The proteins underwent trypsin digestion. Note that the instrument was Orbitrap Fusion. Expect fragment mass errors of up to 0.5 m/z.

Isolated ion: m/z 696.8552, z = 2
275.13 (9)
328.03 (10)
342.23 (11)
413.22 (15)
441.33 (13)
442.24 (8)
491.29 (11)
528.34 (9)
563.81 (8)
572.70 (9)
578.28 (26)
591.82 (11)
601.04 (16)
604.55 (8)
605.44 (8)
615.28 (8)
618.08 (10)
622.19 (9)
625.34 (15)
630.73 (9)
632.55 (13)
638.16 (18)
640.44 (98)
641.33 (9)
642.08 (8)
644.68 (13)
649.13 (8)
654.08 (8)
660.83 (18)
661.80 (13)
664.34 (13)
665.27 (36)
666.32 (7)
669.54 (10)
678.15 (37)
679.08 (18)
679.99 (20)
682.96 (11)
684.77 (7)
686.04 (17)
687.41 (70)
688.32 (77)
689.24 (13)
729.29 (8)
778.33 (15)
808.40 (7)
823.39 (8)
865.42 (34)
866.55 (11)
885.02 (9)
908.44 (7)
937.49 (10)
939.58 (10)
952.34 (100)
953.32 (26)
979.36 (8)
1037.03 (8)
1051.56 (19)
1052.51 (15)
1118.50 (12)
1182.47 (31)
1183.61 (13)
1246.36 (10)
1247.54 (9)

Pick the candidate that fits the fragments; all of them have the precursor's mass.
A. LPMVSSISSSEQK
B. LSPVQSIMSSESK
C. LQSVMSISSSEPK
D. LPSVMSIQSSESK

A
b and y ions matched to peaks: 17 for A, 2 for B, 2 for C and 9 for D.

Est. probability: 99%
Fragment matches: 275.13 y2, 491.29 y4, 578.28 y5, 665.27 y6, 778.33 y7, 865.42 y8, 952.34 y9, 1051.56 y10, 1182.47 y11, 591.82 y11(2+), 640.44 y12(2+), 342.23 b3, 441.33 b4, 528.34 b5, 615.28 b6, 1118.50 b11, 413.22 a4, 688.32 prec-18(2+), 666.32 y6 isotope, 866.55 y8 isotope, 953.32 y9 isotope, 1052.51 y10 isotope, 1183.61 y11 isotope